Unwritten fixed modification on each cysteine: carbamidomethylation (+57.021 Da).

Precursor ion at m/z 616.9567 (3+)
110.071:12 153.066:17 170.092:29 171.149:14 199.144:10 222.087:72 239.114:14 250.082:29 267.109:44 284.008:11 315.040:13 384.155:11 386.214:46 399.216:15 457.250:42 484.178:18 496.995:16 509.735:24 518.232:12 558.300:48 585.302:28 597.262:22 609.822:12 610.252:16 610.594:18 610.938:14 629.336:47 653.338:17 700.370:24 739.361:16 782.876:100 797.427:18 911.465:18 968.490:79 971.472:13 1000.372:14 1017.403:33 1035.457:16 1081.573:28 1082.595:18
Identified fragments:
386.21	y4
457.25	y5 +A
558.30	y6 +T
629.34	y7 +A
700.37	y8 +A
797.43	y9 +P
399.22	y9^2
911.47	y11 +GG
968.49	y12 +G
1081.57	y13 +L
609.82	y14^2 +H
653.34	y15^2 +S
739.36	y17^2 +GD
782.88	y18^2 +S
267.11	b2-H2O
110.07	immonium H
Putative peptide: (ac)-QNSGDSHLGGGPAATAGGPR
ID confidence: very strong, 99%
Mods: acetylation on the N-terminus; Chemical formula: C74H117N27O29; Precursor error: -1.5 ppm; Intensity explained: 54%; Bonds covered: 13 of 19; Protein: Sex comb on midleg-like protein 4 (SCML4, Q8N228); Residues: 272-291; Taxon: Homo sapiens; Residues whose order the peaks leave open: Q1-N2, G4-D5, G17-R20

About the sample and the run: The sample was prepared from Homo sapiens. Protein digestion was performed with trypsin. Fragmentation used: HCD.